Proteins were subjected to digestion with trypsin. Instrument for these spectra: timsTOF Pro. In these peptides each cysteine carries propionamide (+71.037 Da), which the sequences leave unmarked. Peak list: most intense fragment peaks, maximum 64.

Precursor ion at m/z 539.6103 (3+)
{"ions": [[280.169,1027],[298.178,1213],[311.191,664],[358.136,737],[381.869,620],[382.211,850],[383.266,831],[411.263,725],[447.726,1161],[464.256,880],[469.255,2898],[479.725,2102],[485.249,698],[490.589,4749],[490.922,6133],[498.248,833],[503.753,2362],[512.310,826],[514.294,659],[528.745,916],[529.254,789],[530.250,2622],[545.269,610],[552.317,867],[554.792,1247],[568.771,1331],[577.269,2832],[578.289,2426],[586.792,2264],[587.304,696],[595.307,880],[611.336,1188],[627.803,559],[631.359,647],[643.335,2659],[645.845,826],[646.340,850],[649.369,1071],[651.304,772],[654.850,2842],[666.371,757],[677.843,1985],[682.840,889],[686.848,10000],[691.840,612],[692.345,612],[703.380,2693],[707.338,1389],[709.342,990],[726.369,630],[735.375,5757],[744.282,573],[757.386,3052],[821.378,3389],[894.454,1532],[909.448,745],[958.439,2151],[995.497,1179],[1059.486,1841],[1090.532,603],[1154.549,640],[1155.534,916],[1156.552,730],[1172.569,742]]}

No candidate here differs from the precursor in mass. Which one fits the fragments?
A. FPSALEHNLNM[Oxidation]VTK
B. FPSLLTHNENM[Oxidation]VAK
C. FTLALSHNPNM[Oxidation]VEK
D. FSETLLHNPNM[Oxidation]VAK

B
Match counts for b and y ions: 3 for A, 13 for B, 1 for C and 3 for D.

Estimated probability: 99%
Fragment annotation: 298.178: int PSL | 358.136: int NEN | 411.263: int PSLL | 447.726: y8-64(2+) | 464.256: y4 | 479.725: y8(2+) | 490.589: y13(3+) | 490.922: y13(3+) iso1 | 498.248: y9-64(2+) | 512.310: int PSLLT | 530.250: y9(2+) | 554.792: y10-64(2+) | 568.771: b10-17(2+) | 578.289: y5 | 586.792: y10(2+) | 611.336: y11-64(2+) | 643.335: y11(2+) | 649.369: int PSLLTH | 654.850: y12-64(2+) | 677.843: y12-18(2+) | 686.848: y12(2+) | 703.380: y13-64(2+) | 707.338: y6 | 726.369: y13-18(2+) | 735.375: y13(2+) | 757.386: y7-64 | 821.378: y7 | 958.439: y8 | 995.497: y9-64 | 1059.486: y9 | 1154.549: y10-18 | 1155.534: y10-17 | 1172.569: y10